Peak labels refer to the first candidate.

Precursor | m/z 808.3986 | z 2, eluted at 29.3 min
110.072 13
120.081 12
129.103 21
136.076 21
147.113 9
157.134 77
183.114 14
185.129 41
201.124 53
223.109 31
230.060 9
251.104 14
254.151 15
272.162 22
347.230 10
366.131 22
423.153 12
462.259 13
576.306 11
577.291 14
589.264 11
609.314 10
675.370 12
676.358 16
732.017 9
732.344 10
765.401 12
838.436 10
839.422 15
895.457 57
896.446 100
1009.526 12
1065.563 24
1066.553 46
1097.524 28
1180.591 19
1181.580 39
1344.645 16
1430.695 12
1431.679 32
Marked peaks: 129.103 y1-H2O | 136.076 immonium Y | 147.113 y1 | 157.134 a2 | 183.114 int. IS-H2O | 185.129 b2 | 201.124 int. IS | 223.109 int. SY-CO | 251.104 int. SY | 254.151 b3-H2O | 272.162 b3 | 347.230 y3 | 366.131 int. SYD | 423.153 int. SYDG | 462.259 y4 | 577.291 y5 | 589.264 b6-H2O | 676.358 y6 | 839.422 y7 | 896.446 y8 | 1009.526 y9 | 1066.553 y10 | 1181.580 y11 | 1344.645 y12 | 1431.679 y13
Match: AISYDGIGYVN[Deamidated]DTVK
How sure: 0.98
PTMs: deamidation on N11
Error: +3.0 ppm
Cleavages seen: 12 of 14
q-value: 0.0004
Organism: Nitratidesulfovibrio vulgaris
Measured neutral mass: 1614.783 Da
Order taken from the database: A1-I2, T13-V14

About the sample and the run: The study covers Nitratidesulfovibrio vulgaris str. Hildenborough and Methanococcus maripaludis S2. Recorded for this sample: material: whole cells; medium: CCMA medium, anaerobic, 37 °C; time: stationary phase. Proteolysis was carried out with trypsin. Spectra from Orbitrap Exploris 480, fragmentation method HCD.